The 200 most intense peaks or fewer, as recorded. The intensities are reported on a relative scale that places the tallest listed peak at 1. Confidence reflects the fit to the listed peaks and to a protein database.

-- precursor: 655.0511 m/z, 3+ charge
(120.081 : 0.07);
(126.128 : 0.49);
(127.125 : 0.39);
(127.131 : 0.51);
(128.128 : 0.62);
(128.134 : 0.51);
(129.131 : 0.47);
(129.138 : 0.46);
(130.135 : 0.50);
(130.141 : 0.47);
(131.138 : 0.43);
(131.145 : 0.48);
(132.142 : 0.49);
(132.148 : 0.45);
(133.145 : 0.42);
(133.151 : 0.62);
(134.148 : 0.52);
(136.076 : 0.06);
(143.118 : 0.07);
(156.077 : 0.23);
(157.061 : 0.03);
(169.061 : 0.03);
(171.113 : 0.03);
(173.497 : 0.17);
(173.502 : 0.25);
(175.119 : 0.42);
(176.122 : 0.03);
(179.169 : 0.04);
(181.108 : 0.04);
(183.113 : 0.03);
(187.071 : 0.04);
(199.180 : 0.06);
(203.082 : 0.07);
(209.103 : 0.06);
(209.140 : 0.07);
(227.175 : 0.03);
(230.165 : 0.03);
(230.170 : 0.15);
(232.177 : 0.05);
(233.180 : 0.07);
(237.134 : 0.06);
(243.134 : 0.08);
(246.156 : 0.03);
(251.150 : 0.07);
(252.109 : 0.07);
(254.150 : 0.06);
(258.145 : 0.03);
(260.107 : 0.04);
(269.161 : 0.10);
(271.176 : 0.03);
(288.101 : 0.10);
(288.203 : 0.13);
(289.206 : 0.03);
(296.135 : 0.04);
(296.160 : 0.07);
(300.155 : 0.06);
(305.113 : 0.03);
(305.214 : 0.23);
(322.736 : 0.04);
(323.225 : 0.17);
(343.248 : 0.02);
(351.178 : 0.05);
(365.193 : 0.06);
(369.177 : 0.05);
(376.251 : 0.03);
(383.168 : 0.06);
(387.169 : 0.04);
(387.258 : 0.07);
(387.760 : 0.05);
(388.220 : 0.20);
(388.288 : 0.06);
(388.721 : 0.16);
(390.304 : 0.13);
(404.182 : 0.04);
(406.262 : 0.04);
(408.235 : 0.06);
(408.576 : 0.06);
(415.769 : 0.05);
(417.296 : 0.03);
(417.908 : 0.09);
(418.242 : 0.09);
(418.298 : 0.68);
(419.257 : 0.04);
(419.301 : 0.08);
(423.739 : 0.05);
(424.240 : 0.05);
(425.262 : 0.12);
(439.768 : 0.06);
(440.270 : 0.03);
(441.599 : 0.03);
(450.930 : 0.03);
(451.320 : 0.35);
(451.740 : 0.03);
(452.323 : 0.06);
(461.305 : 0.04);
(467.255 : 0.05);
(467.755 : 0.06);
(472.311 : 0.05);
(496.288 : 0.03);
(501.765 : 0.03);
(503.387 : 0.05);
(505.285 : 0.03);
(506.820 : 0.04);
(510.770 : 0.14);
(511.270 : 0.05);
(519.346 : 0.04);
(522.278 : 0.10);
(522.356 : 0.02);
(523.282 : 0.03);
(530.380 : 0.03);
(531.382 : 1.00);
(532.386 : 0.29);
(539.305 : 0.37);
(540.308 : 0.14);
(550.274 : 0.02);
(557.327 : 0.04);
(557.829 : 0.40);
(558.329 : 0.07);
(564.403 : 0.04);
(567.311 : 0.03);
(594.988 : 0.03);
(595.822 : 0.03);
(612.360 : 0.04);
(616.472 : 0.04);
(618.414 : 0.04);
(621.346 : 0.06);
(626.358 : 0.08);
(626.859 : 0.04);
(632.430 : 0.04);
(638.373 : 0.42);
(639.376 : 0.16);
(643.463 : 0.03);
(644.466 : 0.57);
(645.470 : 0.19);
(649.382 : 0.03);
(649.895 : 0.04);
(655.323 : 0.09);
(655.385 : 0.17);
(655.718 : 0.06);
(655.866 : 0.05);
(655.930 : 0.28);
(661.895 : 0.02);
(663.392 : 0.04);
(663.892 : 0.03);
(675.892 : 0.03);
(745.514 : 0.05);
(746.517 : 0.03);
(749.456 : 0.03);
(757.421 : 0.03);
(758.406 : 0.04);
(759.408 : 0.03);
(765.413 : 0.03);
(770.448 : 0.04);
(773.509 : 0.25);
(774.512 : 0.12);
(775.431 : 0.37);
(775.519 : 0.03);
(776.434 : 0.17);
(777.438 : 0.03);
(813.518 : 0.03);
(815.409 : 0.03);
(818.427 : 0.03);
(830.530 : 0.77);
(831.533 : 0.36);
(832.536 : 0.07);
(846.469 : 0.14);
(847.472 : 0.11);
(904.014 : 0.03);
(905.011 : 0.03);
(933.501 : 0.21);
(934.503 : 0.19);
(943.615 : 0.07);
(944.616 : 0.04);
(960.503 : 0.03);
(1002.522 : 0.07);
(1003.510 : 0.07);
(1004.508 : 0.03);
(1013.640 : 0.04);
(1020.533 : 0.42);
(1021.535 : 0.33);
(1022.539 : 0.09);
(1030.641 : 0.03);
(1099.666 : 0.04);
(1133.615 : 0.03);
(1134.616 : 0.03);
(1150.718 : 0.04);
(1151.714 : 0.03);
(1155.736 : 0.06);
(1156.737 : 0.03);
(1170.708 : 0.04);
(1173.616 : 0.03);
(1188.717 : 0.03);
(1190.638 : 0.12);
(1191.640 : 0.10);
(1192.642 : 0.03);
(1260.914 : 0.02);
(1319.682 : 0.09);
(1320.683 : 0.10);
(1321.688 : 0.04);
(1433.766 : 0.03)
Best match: [TMTpro]-LLLEGISSAHVNHLR (0.99)
Modified residues: a TMTpro tag on the N-terminus
Formula: C81[13C]7H148N24[15N]2O24
Mass error: -1.1 ppm
Matched intensity: 78%
Cleavages seen: 14 of 14
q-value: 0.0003
Source protein: Endophilin-B2 (Sh3glb2, Q5PPJ9)
Location: 241-255
Neutral mass: 1962.131 Da
Order not fixed by the main ion series: none
Labelled peaks:
- 126.13: tag reporter
- 127.13: tag reporter
- 127.13: tag reporter
- 128.13: tag reporter
- 128.13: tag reporter
- 129.13: tag reporter
- 129.14: tag reporter
- 130.14: tag reporter
- 130.14: tag reporter
- 131.14: tag reporter
- 131.15: tag reporter
- 132.14: tag reporter
- 132.15: tag reporter
- 133.15: tag reporter
- 133.15: tag reporter
- 134.15: tag reporter
- 143.12: internal GI-CO
- 169.06: internal EG-H2O
- 171.11: internal GI
- 175.12: y1
- 176.12: y1 isotope
- 181.11: internal AH-CO
- 187.07: internal EG
- 199.18: internal LL-CO
- 209.10: internal AH
- 209.14: internal HV-CO
- 227.18: internal LL
- 237.13: internal HV
- 243.13: internal LE
- 251.15: internal HL
- 252.11: internal NH
- 258.15: internal GIS
- 271.18: y2-NH3
- 288.20: y2
- 289.21: y2 isotope
- 296.14: internal SAH
- 300.16: internal LEG
- 305.21: cleaved tag
- 351.18: internal HVN
- 365.19: internal NHL
- 383.17: internal SSAH
- 388.22: y6^2+
- 388.72: y6^2+ isotope
- 390.30: a1
- 408.24: y3-NH3
- 418.30: b1
- 419.30: b1 isotope
- 423.74: y7^2+
- 424.24: y7^2+ isotope
- 425.26: y3
- 467.26: y8^2+
- 467.76: y8^2+ isotope
- 501.77: y9-H2O^2+
- 503.39: a2
- 510.77: y9^2+
- 511.27: y9^2+ isotope
- 522.28: y4-NH3
- 523.28: y4-NH3 isotope
- 531.38: b2
- 532.39: b2 isotope
- 539.31: y4
- 540.31: y4 isotope
- 567.31: y10^2+
- 595.82: y11^2+
- 616.47: a3
- 621.35: y5-NH3
- 638.37: y5
- 639.38: y5 isotope
- 644.47: b3
- 645.47: b3 isotope
- 649.38: precursor-NH3^3+
- 663.39: b10^2+
- 663.89: b10^2+ isotope
- 745.51: a4
- 746.52: a4 isotope
- 758.41: y6-NH3
- 759.41: y6-NH3 isotope
- 773.51: b4
- 774.51: b4 isotope
- 775.43: y6
- 775.52: b4 2nd isotope
- 776.43: y6 isotope
- 777.44: y6 2nd isotope
- 830.53: b5
- 831.53: b5 isotope
- 832.54: b5 2nd isotope
- 846.47: y7
- 847.47: y7 isotope
- 933.50: y8
- 934.50: y8 isotope
- 943.62: b6
- 944.62: b6 isotope
- 1002.52: y9-H2O
- 1003.51: y9-NH3
- 1004.51: y9-NH3 isotope
- 1020.53: y9
- 1021.54: y9 isotope
- 1022.54: y9 2nd isotope
- 1030.64: b7
- 1099.67: b8-H2O
- 1133.62: y10
- 1134.62: y10 isotope
- 1170.71: b9-H2O
- 1173.62: y11-NH3
- 1188.72: b9
- 1190.64: y11
- 1191.64: y11 isotope
- 1192.64: y11 2nd isotope
- 1319.68: y12
- 1320.68: y12 isotope
- 1321.69: y12 2nd isotope

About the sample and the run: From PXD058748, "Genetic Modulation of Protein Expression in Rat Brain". The sample comes from Rattus norvegicus. The sample: material: whole brain. Peptides were produced with trypsin as the protease. The instrument in this experiment was Orbitrap Fusion; ions were fragmented by HCD.